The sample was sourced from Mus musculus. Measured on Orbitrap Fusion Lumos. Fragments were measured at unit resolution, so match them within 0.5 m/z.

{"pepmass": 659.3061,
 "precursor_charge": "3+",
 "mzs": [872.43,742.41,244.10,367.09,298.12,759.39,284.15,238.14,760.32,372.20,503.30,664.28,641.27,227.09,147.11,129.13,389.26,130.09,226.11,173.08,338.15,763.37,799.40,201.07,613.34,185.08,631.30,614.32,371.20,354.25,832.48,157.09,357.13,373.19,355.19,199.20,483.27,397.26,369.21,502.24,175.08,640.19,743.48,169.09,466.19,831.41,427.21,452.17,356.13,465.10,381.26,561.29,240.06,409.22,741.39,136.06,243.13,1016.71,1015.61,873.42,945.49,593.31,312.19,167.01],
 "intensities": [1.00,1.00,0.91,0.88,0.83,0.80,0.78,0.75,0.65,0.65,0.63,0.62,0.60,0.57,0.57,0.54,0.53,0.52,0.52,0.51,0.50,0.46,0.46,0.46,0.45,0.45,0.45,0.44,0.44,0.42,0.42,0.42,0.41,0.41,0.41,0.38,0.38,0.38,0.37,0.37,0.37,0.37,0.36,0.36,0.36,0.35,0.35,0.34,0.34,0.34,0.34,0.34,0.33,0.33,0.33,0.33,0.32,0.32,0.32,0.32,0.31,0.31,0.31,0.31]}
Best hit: S(+79.97)PAEPEAVNEIQQNELK
Chance of being right: 99%
Chemical formula: C80H131N22O34P | Intensity explained: 22% | Protein's organism: Mus musculus
Annotated peaks: 129.13 y1-H2O, 147.11 y1, 238.14 b3-H3PO4, 389.26 y3, 465.10 b4, 503.30 y4, 631.30 y5, 664.28 b7-H3PO4 or b12-H2O(2+), 759.39 y6, 872.43 y7, 873.42 y7 M+1